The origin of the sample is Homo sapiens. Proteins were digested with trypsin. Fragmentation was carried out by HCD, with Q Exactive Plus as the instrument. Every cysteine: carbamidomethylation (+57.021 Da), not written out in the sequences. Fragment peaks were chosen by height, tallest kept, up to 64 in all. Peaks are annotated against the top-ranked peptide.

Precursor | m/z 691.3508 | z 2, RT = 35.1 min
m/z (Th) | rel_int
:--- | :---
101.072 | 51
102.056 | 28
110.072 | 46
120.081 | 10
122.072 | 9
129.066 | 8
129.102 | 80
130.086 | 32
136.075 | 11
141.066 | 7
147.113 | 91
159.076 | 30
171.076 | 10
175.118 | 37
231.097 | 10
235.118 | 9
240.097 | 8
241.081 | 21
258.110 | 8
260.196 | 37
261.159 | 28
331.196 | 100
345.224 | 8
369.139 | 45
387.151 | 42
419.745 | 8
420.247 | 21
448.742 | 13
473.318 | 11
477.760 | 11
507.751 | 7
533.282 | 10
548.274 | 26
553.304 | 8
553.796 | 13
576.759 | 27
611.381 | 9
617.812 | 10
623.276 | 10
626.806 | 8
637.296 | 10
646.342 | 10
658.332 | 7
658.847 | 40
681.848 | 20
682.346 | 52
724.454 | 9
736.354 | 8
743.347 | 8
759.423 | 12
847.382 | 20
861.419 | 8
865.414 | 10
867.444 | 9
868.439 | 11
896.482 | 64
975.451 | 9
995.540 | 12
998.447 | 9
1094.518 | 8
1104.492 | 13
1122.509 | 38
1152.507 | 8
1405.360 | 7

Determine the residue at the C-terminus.
Lysine (K)

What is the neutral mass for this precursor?
1380.687 Da, obtained as 2 × (m/z − 1.00728).

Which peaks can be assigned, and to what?
y1 +K 147.11; y2 +I 260.20; y5 +EQE 646.34; y6 +L 759.42; y7 +H 896.48; y7^2 448.74; y8 +V 995.54; b3 +EEQ 387.15; b5 +VH 623.28; b6 +L 736.35; b7 +E 865.41; b9 +QE 1122.51; y1-H2O 129.10; y1-NH3 130.09; y9-H2O^2 553.30; y9-NH3^2 553.80; b2-H2O 241.08; b3-H2O 369.14; b7-H2O 847.38; b8-H2O 975.45; b9-H2O 1104.49; a1 102.06; a2 231.10; p-H2O^2 682.35; internal-EQ-H2O 240.10; internal-EQ 258.11; imm(Q) 101.07; imm(H) 110.07

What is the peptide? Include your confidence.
{"EEQVHLEQEIK": "99%"}

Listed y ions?
y1, y2, y5, y6, y7 and y8.

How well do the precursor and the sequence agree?
The m/z should be 691.3515 in theory, so the error is -1.1 ppm.

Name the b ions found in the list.
b3, b5, b6, b7 and b9.